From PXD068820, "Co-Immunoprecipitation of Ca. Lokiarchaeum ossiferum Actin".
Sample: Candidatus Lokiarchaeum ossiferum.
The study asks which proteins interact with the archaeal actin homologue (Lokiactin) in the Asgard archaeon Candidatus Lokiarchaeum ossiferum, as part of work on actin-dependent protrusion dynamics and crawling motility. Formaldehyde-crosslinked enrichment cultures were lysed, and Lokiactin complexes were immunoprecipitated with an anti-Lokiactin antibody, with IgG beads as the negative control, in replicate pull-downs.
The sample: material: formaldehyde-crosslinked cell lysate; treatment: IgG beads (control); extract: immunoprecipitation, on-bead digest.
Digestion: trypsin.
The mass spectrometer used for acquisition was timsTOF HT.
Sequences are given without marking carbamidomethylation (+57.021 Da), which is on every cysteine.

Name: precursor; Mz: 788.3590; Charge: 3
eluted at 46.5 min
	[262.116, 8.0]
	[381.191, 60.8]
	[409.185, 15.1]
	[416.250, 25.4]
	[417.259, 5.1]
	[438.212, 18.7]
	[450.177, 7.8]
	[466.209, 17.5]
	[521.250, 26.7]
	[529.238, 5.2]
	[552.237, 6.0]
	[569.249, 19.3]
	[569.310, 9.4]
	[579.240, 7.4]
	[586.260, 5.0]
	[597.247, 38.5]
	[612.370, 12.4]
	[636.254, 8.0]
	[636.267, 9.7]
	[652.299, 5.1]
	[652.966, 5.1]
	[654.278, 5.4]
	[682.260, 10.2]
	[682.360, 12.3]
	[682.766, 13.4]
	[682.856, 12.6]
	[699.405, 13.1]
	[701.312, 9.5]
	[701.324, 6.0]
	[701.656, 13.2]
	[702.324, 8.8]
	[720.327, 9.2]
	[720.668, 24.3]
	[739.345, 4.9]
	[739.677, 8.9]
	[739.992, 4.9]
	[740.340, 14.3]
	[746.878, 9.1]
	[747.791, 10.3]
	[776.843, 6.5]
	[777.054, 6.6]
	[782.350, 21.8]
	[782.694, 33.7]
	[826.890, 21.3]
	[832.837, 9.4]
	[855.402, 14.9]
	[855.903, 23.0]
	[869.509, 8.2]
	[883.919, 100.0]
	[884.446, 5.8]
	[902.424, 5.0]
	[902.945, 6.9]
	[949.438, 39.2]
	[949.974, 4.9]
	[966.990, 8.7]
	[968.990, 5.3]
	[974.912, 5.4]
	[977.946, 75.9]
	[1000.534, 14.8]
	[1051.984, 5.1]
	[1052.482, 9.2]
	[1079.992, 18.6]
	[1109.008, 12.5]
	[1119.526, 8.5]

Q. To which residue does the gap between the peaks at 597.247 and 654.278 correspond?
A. Delta = 57.031; match: glycine (G) (residue mass 57.021).

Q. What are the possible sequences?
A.
1) FGGFGMGGCEPEHMGLSPVPATK: confident, 99%

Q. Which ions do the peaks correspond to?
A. 416.250 y4 | 612.370 y6 | 699.405 y7 | 869.509 y9 | 1000.534 y10 | 569.310 y11^2+ | 682.360 y13^2+ | 746.878 y14^2+ | 826.890 y15^2+ | 855.402 y16^2+ | 883.919 y17^2+ | 949.438 y18^2+ | 977.946 y19^2+ | 701.324 y20^3+ | 1079.992 y21^2+ | 720.327 y21^3+ | 262.116 b3 | 409.185 b4 | 466.209 b5 | 597.247 b6 | 654.278 b7 | 682.260 b13^2+ | 747.791 b14^2+ | 832.837 b16^2+ | 579.240 b6-H2O | 636.254 b7-H2O | 381.191 a4 | 438.212 a5 | 782.350 prec-H2O^3+ | 782.694 prec-NH3^3+ | 682.766 b13^2+ 13C | 682.856 y13^2+ 13C | 701.656 y20^3+ 13C | 855.903 y16^2+ 13C